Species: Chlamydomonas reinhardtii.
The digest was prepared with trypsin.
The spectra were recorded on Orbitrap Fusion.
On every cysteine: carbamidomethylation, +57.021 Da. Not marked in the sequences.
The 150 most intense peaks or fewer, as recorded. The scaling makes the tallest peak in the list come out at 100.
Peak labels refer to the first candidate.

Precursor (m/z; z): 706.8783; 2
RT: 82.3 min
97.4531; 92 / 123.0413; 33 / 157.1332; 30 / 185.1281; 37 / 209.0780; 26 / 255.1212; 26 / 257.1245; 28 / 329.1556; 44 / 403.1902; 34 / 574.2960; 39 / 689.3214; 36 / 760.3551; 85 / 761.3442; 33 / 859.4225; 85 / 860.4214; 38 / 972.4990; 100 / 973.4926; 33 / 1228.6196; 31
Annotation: 157.1332 [a2], 185.1281 [b2], 257.1245 [internal-AGQ], 574.2960 [y5], 689.3214 [y6], 760.3551 [y7], 859.4225 [y8], 860.4214 [y8+i], 972.4990 [y9], 1228.6196 [y12]
Possible identities:
1. ALAGQLVADAQEAR: good, 90%
Modified residues: none | Calculated mass: 1411.7419 Da | Backbone bonds with an ion: 6 of 13 | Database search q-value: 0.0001 | From protein: EGF-like domain-containing protein (CHLRE_08g379800v5, A0A2K3DHY6) | Location: 1881-1894 | Protein's organism: Chlamydomonas reinhardtii | Residues whose order the peaks leave open: A1-L2, A3-Q5, A10-R14